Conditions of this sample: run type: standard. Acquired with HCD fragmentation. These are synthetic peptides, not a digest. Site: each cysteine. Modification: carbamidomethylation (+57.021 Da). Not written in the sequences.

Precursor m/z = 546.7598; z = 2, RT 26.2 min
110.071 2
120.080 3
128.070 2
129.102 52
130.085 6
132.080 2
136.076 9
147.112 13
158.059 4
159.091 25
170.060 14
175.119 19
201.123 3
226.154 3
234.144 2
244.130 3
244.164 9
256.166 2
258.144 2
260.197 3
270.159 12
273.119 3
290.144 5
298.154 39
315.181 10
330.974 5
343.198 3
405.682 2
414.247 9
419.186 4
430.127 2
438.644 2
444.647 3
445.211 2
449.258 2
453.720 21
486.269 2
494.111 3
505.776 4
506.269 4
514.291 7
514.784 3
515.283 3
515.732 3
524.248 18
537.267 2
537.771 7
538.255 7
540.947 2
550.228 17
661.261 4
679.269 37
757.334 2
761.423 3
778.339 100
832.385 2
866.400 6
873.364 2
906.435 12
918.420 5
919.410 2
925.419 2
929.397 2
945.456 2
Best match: WKVEMEDR
Certainty: secure
Modifications: none
Observed mass: 1091.505 Da
Residues whose order the peaks leave open: none
Assigned peaks: y_6 (778.339); b_2-NH3 (298.154); y_5 (679.269); Imm-W (159.091); y_7^2 (453.720); y_1 (175.119); y_4 (550.228); y_7 (906.435); b_2 (315.181); b_3 (414.247); y_2 (290.144); y_5-H2O (661.261); y_3 (419.186); y_2-NH3 (273.119); y_7-NH3^2 (445.211)